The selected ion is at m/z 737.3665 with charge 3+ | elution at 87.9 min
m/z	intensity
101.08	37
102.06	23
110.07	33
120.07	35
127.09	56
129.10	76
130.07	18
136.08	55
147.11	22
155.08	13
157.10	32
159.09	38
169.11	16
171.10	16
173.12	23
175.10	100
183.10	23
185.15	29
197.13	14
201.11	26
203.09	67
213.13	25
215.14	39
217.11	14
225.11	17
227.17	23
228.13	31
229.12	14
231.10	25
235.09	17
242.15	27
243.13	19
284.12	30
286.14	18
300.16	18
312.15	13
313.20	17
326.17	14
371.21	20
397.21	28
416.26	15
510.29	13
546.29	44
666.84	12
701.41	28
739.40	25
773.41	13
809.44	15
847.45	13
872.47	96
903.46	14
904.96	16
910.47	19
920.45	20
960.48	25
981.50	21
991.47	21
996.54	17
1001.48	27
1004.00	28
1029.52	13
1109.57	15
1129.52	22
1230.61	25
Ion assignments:
* 147.11 = y_1
* 546.29 = y_6
* 773.41 = y_8
* 910.47 = y_9
* 981.50 = y_10
* 1109.57 = y_11
* 847.45 = y_17^2
* 904.96 = y_18^2
* 203.09 = b_2
* 960.48 = y_19-NH3^2
* 110.07 = immonium H
Sequence: AMAQDTIDAAIQAHNLPAGSSK
Estimated confidence: 0.90
Mods: none | Chemical formula: C92H152N28O33S | Theoretical neutral mass: 2209.0797 Da | Bonds covered: 9 of 21 | Protein match: Glycerol-3-phosphate dehydrogenase (GPD2, F1NCA2) | Position in protein: 442-463

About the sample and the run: The analysed material came from Gallus gallus. Recorded for this sample: strain: specific-pathogen-free White Leghorn; material: spleen; time: 4 days post-infection. Proteolytic enzyme: trypsin. The experiment used Q Exactive as its mass spectrometer.